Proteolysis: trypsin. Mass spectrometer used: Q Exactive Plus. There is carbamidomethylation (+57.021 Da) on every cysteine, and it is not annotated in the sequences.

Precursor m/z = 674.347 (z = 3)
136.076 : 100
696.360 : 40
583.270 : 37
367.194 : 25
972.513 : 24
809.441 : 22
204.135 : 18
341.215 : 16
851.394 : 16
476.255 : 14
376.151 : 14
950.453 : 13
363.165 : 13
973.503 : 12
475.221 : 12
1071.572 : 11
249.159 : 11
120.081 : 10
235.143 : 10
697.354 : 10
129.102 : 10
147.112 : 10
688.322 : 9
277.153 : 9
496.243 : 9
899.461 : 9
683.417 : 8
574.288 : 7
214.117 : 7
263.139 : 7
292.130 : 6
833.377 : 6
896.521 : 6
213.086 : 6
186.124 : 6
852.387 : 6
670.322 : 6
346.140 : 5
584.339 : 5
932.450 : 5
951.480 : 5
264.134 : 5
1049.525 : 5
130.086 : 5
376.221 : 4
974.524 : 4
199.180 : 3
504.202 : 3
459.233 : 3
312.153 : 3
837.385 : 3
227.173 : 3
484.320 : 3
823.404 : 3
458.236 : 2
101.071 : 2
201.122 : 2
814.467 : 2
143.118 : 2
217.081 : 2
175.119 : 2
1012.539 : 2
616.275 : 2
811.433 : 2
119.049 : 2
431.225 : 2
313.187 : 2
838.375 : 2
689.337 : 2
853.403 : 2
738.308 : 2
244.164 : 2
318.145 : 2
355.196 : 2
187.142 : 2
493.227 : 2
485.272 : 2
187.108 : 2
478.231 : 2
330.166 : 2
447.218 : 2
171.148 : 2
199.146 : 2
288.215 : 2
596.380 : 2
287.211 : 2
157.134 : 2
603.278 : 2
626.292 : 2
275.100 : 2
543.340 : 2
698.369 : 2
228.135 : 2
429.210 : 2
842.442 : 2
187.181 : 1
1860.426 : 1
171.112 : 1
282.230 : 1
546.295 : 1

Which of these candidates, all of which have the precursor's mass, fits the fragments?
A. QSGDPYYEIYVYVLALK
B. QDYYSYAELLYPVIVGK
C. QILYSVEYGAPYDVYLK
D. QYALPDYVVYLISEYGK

Best fit: D
A count of matched b and y ions gives 1 for A, 2 for B, 1 for C and 16 for D.

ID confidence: 99%
Peak labels:
y1: 147.112
y2: 204.135
y3: 367.194
y4: 496.243
y5: 583.270
y6: 696.360
y7: 809.441
y8: 972.513
y9: 1071.572
b2: 292.130
b3: 363.165
b4: 476.255
b6: 688.322
b7: 851.394
b8: 950.453
b9: 1049.525
y1-18: 129.102
y1-17: 130.086
y2-18: 186.124
y2-17: 187.108
y4-18: 478.231
b2-17: 275.100
b3-17: 346.140
b4-18: 458.236
b6-18: 670.322
b7-18: 833.377
b8-18: 932.450
a1: 101.071
a2: 264.134
a7: 823.404
int VV-28: 171.148
int VV: 199.146
int LI-28: 199.180
int IS: 201.122
int PD: 213.086
int SE: 217.081
int LI: 227.173
int YV-28: 235.143
int YL-28: 249.159
int YV: 263.139
int YL: 277.153
int ISE-18: 312.153
int ISE: 330.166
int PDY: 376.151
int VYL: 376.221
int PDYV: 475.221
int ISEY: 493.227
int PDYVV: 574.288
immonium Y: 136.076